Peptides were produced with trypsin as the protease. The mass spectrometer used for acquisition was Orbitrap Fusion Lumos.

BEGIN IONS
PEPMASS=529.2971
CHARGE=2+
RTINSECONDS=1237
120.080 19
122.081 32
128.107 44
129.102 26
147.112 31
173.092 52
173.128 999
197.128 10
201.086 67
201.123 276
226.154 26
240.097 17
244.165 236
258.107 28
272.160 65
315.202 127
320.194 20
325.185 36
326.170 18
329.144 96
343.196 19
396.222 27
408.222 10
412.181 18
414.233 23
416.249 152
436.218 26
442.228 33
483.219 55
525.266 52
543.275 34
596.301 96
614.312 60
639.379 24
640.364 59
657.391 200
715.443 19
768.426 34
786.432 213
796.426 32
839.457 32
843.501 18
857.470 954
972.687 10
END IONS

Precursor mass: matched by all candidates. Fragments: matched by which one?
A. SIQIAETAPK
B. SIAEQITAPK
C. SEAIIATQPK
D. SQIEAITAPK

Option B. In terms of matched b and y ions, the counts are 6 for A, 9 for B, 3 for C and 4 for D.

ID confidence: secure
Interpreted peaks: 173.128 is a2, 857.470 is y8, 201.123 is b2, 244.165 is y2, 786.432 is y7, 657.391 is y6, 416.249 is y4, 315.202 is y3, 329.144 is internal AEQ, 201.086 is internal AE, 272.160 is b3, 640.364 is y6-NH3, 173.092 is internal TA, 325.185 is internal QIT-H2O, 768.426 is y7-H2O, 442.228 is internal IAEQ, 839.457 is y8-H2O, 147.112 is y1, 258.107 is internal EQ, 129.102 is y1-H2O, 226.154 is y2-H2O, 639.379 is y6-H2O, 414.233 is internal QITA, 320.194 is y6-H2O 2+, 343.196 is internal QIT, 240.097 is internal EQ-H2O